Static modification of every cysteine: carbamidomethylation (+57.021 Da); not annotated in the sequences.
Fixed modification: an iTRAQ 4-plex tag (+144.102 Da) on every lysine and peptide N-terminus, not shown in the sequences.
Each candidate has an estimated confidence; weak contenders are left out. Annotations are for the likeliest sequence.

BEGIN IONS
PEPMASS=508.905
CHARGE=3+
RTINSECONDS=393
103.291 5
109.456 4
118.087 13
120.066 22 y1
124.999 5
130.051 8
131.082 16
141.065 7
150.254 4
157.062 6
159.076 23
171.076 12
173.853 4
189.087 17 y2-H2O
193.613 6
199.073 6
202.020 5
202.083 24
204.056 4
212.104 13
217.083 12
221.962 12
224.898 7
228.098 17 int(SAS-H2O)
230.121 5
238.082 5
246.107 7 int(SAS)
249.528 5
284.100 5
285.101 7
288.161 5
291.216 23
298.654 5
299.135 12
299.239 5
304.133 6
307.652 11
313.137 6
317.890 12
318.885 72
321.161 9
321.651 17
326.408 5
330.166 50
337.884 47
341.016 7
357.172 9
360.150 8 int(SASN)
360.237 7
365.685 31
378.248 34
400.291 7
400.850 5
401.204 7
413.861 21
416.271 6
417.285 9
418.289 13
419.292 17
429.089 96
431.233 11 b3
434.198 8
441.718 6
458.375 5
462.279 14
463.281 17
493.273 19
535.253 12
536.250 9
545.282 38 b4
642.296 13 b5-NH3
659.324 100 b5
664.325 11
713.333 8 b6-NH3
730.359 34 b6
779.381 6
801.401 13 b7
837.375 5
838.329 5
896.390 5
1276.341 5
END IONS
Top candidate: GQTNNAASASASNST
ID confidence: good, 90%
Modified residues: only the fixed ones | Share of listed intensity explained: 24% | Source protein: Glycogen synthase kinase-3 beta (GSK3B, P49841) | Residues: 406-420 | Precursor neutral mass: 1523.693 Da

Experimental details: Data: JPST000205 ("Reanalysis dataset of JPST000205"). The origin of the sample is Homo sapiens. Recorded for this sample: strain: HCT116; material: cells; health: colorectal cancer; itraq mix: metastatic clone (116, 117) vs non-metastatic parent clone (114, 115). The proteins underwent trypsin digestion. The instrument in this experiment was LTQ Orbitrap Velos.